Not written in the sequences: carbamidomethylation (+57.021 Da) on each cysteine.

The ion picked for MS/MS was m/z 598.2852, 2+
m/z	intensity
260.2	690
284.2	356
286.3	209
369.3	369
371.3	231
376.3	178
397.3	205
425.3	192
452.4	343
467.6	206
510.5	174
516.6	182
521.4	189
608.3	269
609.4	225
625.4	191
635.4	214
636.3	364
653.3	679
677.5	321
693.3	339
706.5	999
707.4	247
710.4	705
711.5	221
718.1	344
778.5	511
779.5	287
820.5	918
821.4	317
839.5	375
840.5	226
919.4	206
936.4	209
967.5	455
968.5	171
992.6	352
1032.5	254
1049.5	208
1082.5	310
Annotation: 260.2 (y2+), 371.3 (y3-H2O+), 376.3 (b3+), 635.4 (b5-H2O+), 636.3 (b5-NH3+), 653.3 (b5+), 693.3 (b6-NH3+), 706.5 (y6+), 707.4 (y6+ isotope), 710.4 (b6+), 711.5 (b6+ isotope), 820.5 (y7+), 821.4 (y7+ isotope), 919.4 (b8-NH3+), 936.4 (b8+), 967.5 (y8+), 968.5 (y8+ isotope), 1032.5 (b9-NH3+), 1049.5 (b9+), 1082.5 (y9+)
ID: LDM[Oxidation]NYGPEIK
Confidence: high
Formula: C52H82N12O18S; Calculated monoisotopic mass: 1194.5591 Da; Share of listed intensity explained: 59%; Backbone bonds with an ion: 8 of 9

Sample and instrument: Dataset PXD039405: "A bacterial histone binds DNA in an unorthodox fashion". Conditions of this sample: organism: Bdellovibrio bacteriovorus; material: cells; extract: sucrose gradient top fraction (soluble cytosolic proteins); method: LTQ Orbitrap Velos, CID, 120 min stepped gradient. The enzyme used for digestion was trypsin. Fragmented using CID. Low-resolution MS/MS; allow 0.5 m/z on fragment masses.